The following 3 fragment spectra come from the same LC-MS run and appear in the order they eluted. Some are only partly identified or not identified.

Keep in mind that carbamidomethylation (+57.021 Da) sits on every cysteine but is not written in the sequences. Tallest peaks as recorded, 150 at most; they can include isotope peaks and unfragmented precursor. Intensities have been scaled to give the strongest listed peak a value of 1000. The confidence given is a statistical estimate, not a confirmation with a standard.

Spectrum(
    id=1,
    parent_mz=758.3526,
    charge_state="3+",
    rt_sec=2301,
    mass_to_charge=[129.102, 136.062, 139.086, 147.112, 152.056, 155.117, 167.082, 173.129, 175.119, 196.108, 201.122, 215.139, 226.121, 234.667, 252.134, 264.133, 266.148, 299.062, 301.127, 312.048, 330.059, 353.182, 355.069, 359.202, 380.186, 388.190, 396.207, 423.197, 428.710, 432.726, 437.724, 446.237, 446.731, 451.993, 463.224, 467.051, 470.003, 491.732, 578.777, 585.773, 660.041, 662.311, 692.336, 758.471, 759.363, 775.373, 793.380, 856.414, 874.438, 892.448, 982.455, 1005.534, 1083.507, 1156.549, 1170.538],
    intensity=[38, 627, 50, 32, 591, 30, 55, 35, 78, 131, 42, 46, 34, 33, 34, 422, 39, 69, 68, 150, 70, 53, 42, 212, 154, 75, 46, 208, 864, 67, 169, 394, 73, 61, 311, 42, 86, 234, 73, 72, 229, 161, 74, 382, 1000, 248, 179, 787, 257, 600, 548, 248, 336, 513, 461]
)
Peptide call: TPSHPTATVLSTGS[Phospho]PPSESPSR
How sure: confident
Intensity explained: 57%; Bond coverage: 11 of 21; Taxon: Homo sapiens
Explained peaks: internal TV-CO at 173.129, y1 at 175.119, internal TV at 201.122, y3 at 359.202, y7^2 at 380.186, b8-H2O^2 at 388.190, b4 at 423.197, y8^2 at 428.710, b9-H2O^2 at 437.724, y4 at 446.237, b9^2 at 446.731, y9-H3PO4^2 at 463.224, y10-H3PO4^2 at 491.732, y12-H3PO4^2 at 585.773, y6 at 662.311, b7 at 692.336, b8-H2O at 775.373, b8 at 793.380, y8 at 856.414, b9-H2O at 874.438, b9 at 892.448, y10-H3PO4 at 982.455, b10 at 1005.534, y11-H3PO4 at 1083.507, y12-H3PO4 at 1170.538

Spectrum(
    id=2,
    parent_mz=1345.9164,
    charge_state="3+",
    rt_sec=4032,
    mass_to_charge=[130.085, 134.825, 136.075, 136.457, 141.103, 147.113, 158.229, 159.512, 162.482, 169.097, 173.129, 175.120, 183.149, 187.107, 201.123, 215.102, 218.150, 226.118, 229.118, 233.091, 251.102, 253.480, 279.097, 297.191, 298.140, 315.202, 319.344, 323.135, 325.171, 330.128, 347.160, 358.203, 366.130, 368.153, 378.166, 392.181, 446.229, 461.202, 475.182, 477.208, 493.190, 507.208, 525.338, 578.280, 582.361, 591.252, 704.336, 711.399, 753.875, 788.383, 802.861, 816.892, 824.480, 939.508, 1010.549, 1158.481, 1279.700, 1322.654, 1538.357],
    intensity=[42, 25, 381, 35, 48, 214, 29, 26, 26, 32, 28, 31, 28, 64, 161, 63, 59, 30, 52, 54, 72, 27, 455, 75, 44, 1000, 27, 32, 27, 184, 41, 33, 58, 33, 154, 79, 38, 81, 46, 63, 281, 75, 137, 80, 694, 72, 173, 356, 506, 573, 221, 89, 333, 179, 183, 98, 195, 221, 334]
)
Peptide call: YDVDLS[Phospho]LTTQDTEHDMVISTSPSGGS[Phospho]EADIEGPLPAK
How sure: doubtful
Could also be: YDVDLSLTTQDTEHDMVISTS[Phospho]PSGGS[Phospho]EADIEGPLPAK (doubtful); YDVDLSLTTQDTEHDMVIS[Phospho]TSPSGGS[Phospho]EADIEGPLPAK (doubtful); YDVDLSLTT[Phospho]QDTEHDMVISTSPSGGS[Phospho]EADIEGPLPAK (doubtful)
Explained peaks (first sequence): y1-NH3 at 130.085, Imm-Y at 136.075, internal PA-CO at 141.103, y1 at 147.113, internal PA at 169.097, internal DV-CO at 187.107, y2-NH3 at 201.123, internal DV at 215.102, y2 at 218.150, internal DL at 229.118, a2 at 251.102, b2 at 279.097, y3-H2O at 297.191, y3 at 315.202, internal DVD at 330.128, internal TEH at 368.153, b3 at 378.166, b4-H2O at 475.182, b4 at 493.190, y5 at 525.338, y6 at 582.361, y7 at 711.399, y16-H3PO4^2 at 753.875, b7-H3PO4 at 788.383, y16^2 at 802.861, y8 at 824.480, y9 at 939.508, y10 at 1010.549, y14-H3PO4 at 1322.654

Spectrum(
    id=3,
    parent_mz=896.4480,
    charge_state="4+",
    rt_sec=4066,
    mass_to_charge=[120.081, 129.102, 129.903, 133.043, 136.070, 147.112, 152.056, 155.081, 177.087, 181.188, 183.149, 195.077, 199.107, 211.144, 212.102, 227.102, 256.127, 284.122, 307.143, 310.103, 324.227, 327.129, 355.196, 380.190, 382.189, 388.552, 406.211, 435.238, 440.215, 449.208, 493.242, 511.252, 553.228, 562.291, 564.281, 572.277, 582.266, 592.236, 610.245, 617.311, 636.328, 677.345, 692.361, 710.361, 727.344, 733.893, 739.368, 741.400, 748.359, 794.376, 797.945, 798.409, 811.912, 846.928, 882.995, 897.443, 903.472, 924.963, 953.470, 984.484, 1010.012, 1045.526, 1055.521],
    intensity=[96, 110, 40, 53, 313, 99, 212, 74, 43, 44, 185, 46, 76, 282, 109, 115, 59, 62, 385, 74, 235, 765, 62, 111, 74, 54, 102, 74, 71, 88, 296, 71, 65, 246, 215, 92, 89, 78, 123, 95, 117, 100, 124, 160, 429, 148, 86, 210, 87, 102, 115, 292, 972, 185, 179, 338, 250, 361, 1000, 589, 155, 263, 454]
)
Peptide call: KMHLAEPGPQS[Phospho]LPLLLGPEPNDLASGLYASVCK
How sure: fairly confident
Intensity explained: 46%; Bond coverage: 12 of 32; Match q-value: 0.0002; Taxon: Homo sapiens
Explained peaks: y1-H2O at 129.102, Imm-C(cam) at 133.043, y1 at 147.112, b3^2 at 199.107, internal EPG at 284.122, y2 at 307.143, internal LPL at 324.227, internal PND at 327.129, internal PGPQ at 380.190, internal MHL at 382.189, y3 at 406.211, internal PNDL at 440.215, y4 at 493.242, internal PNDLA at 511.252, internal PEPND at 553.228, y5 at 564.281, b12-H3PO4^2 at 636.328, b6-H2O at 692.361, b6 at 710.361, y6 at 727.344, b14-H3PO4^2 at 741.400, b15-H3PO4^2 at 797.945, b15^2 at 846.928, b17-H3PO4^2 at 882.995, b16^2 at 903.472, y9 at 984.484, y10 at 1055.521

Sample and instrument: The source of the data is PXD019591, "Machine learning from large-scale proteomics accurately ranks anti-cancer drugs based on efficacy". Material from Homo sapiens was analysed. The sample: material: cancer cell line. Protein cleavage by trypsin. Recorded on Q Exactive Plus.